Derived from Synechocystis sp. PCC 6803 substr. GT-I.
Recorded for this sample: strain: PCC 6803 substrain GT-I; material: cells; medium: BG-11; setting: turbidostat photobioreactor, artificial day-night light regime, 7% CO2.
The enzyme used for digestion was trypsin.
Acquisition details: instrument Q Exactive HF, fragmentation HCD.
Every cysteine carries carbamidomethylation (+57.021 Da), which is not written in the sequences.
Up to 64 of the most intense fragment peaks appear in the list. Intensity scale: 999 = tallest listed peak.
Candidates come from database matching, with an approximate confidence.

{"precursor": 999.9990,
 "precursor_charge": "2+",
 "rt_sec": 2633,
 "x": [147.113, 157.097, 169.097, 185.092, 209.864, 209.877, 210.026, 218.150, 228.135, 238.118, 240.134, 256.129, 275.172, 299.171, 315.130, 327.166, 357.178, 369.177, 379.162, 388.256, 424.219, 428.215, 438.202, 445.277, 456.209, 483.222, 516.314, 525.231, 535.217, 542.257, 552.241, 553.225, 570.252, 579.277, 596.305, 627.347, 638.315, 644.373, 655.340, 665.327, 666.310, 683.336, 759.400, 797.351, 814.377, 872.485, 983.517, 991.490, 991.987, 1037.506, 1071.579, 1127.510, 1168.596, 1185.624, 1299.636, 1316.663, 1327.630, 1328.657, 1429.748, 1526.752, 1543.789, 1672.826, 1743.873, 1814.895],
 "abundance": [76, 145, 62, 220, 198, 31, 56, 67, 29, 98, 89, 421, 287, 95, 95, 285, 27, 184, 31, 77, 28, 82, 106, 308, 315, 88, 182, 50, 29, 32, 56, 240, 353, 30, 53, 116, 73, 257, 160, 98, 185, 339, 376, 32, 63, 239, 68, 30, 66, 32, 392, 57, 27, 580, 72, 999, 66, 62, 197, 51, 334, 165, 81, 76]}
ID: SPAAENIMNAQIDQAGLGAK
Certainty: near certain, 99%
Competing matches: n/a
PTMs: none | Explained intensity: 93% | Cleavages seen: 17 of 19 | Protein: Putative low molecular weight protein-tyrosine-phosphatase slr0328 (slr0328, Q55535) | Protein positions: 14-33
Labelled peaks: 1316.663 is y13 | 1185.624 is y12 | 256.129 is b3 | 1071.579 is y11 | 759.400 is y8 | 570.252 is b6 | 683.336 is b7 | 1543.789 is y15 | 456.209 is b5 | 445.277 is y5 | 275.172 is y3 | 327.166 is b4 | 644.373 is y7 | 553.225 is b6-NH3 | 872.485 is y9 | 185.092 is b2 | 1429.748 is y14 | 666.310 is b7-NH3 | 369.177 is internal PAAE | 516.314 is y6 | 1672.826 is y16 | 655.340 is a7 | 157.097 is a2 | 627.347 is y7-NH3 | 438.202 is b5-H2O | 238.118 is b3-H2O | 665.327 is b7-H2O | 299.171 is a4 | 315.130 is internal AEN | 240.134 is internal PAA | 483.222 is internal PAAEN | 428.215 is a5 | 1743.873 is y17 | 388.256 is y4 | 1814.895 is y18 | 147.113 is y1 | 1299.636 is y13-NH3 | 983.517 is y10-NH3 | 218.150 is y2 | 991.987 is precursor-NH3 2+ isotope | 814.377 is b8 | 169.097 is internal PA | 1127.510 is b11 | 552.241 is b6-H2O | 596.305 is internal PAAENI | 1526.752 is y15-NH3 | 542.257 is a6 | 797.351 is b8-NH3 | 991.490 is precursor-NH3 2+ | 228.135 is a3 | 1168.596 is y12-NH3 | 357.178 is internal ENI